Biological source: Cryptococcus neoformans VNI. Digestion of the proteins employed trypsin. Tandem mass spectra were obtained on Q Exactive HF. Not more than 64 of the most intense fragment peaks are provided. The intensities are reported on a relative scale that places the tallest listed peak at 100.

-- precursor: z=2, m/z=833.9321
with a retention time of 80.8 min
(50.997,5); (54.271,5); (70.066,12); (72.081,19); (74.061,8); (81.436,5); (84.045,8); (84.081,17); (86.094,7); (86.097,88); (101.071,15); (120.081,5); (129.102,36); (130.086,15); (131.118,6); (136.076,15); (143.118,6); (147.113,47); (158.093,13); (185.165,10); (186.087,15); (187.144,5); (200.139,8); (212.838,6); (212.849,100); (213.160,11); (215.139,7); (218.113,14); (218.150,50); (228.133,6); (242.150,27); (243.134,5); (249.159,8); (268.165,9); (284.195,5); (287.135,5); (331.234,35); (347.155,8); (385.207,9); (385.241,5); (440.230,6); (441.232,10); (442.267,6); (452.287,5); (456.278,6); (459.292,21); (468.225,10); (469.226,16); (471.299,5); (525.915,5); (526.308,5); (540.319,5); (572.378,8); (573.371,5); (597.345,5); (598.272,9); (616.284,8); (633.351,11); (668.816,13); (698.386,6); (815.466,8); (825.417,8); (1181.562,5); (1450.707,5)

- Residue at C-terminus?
  K, lysine.

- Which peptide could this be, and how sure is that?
  1) NATDFDRFQIQLAK - very high

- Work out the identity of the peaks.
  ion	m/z
Imm-T	74.06
Imm-Q-NH3	84.05
Imm-K-NH3	84.08
Imm-L/I	86.10
Imm-Q	101.07
Imm-F	120.08
y1-H2O	129.10
y1-NH3	130.09
y1	147.11
a2	158.09
b2	186.09
y2-H2O	200.14
y2	218.15
b3	287.14
y3	331.23
y4-NH3	442.27
y4	459.29
y5	572.38
y10²⁺	633.35
b11²⁺	668.82
prec-NH3²⁺	825.42

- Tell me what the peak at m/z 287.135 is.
  The ion observed at m/z 287.135 is b3. It represents the first 3 residues (NAT), charge 1+.